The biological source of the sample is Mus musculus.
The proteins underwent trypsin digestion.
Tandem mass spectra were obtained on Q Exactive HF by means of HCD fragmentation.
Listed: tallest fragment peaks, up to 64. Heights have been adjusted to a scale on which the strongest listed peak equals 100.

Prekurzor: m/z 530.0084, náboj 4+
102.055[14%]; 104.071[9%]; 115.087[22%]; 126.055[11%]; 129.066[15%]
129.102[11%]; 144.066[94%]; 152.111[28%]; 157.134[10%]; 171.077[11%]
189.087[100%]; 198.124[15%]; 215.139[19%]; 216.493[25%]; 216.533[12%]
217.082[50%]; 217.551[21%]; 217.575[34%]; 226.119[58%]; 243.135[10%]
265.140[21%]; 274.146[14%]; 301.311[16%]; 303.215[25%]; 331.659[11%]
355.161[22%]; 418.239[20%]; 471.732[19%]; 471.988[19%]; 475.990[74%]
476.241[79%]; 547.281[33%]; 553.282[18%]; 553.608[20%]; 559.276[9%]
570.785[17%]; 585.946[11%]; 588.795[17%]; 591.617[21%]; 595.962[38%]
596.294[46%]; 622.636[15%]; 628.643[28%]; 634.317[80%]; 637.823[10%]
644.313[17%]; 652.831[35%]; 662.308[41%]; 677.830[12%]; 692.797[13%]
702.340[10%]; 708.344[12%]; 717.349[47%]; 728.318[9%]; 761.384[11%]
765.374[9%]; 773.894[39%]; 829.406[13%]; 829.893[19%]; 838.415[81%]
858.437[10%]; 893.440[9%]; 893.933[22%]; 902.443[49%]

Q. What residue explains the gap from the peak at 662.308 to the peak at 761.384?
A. Spacing 99.076 -> valine (V), residue mass 99.068.

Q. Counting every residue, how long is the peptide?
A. 18 amino acid residues.

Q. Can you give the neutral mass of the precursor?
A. The calculation (m/z − 1.00728) × 4 returns 2116.004 Da.

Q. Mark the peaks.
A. 303.215 [y2]; 152.111 [y2^2]; 418.239 [y3]; 547.281 [y4]; 274.146 [y4^2]; 662.308 [y5]; 331.659 [y5^2]; 761.384 [y6]; 588.795 [y10^2]; 652.831 [y11^2]; 717.349 [y12^2]; 773.894 [y13^2]; 838.415 [y14^2]; 559.276 [y14^3]; 902.443 [y15^2]; 634.317 [y16^3]; 475.990 [y16^4]; 217.082 [b2]; 129.102 [y1-H2O]; 265.140 [y4-H2O^2]; 644.313 [y11-NH3^2]; 708.344 [y12-H2O^2]; 765.374 [y13-NH3^2]; 829.406 [y14-H2O^2]; 829.893 [y14-NH3^2]; 893.440 [y15-H2O^2]; 893.933 [y15-NH3^2]; 189.087 [a2]; 198.124 [PQ-CO internal]; 215.139 [EL-CO internal]; 226.119 [PQ internal]; 243.135 [EL internal]; 355.161 [PQE internal]; 102.055 [immonium E]; 476.241 [y16^4 13C]

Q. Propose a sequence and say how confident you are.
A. {"DTPQELEQTRSAVDEDRK": 0.99}